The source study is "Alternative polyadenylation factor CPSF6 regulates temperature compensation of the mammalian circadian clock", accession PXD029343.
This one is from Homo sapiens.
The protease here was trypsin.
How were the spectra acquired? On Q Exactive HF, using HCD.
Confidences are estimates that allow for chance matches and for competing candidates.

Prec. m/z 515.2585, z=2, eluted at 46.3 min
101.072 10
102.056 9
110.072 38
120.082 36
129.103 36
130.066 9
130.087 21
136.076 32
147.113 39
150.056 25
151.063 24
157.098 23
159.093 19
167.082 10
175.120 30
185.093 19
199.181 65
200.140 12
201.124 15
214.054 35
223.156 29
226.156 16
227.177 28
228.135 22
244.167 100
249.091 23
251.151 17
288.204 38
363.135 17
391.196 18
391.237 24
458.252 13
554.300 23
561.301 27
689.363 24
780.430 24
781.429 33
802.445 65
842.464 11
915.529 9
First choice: TM[Oxidation]NIYFPK - confident
Modifications: oxidation on M2 | Formula: C48H72N10O13S | Bond coverage: 6 of 7 | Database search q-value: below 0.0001 | Taxon: Homo sapiens | Precursor neutral mass: 1028.502 Da | Order not fixed by the main ion series: T1-M2
Identified fragments: y1 147.113, y2 244.167, y3 391.237, y4 554.300, y6 781.429, b2 249.091, b3 363.135, y1-H2O 129.103, y1-NH3 130.087, y2-H2O 226.156, b2-CH4SO 185.093, immonium F 120.082, immonium Y 136.076
Probable co-eluting peptide: IILQSEGLR (2+, m/z 514.81): y1 175.120, b2 227.177, y2 288.204, y5 561.301, y6 689.363, y7 802.445, y8 915.529